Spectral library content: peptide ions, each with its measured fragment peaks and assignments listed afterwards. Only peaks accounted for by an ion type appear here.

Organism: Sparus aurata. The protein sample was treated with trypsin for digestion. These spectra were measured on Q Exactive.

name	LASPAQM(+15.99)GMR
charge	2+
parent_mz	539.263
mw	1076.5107
          m/z (Th) relative abundance         Annotation
========================================================
            84.045                 13     immonium Q-NH3
            86.097                100       immonium L/I
           101.071                  8         immonium Q
           157.133                 22                 a2
           175.119                 16                 y1
           185.128                 32                 b2
           363.179                  6                 y3
           371.687                 11         y7-CH4SO++
           403.685                 35               y7++
           415.200                  6         y8-CH4SO++
           447.199                  5               y8++
           510.216                  6                 y4
           530.257                  6            p-H2O++
           574.274                  9           y5-CH4SO
           638.273                 11                 y5
           645.314                  6           y6-CH4SO
           709.305                  7                 y6
           742.361                  9           y7-CH4SO
           806.360                 10                 y7
           829.400                  6           y8-CH4SO
//
P(correct): 90%
Alternative assignments: LASPAQMGM(+15.99)R (5%)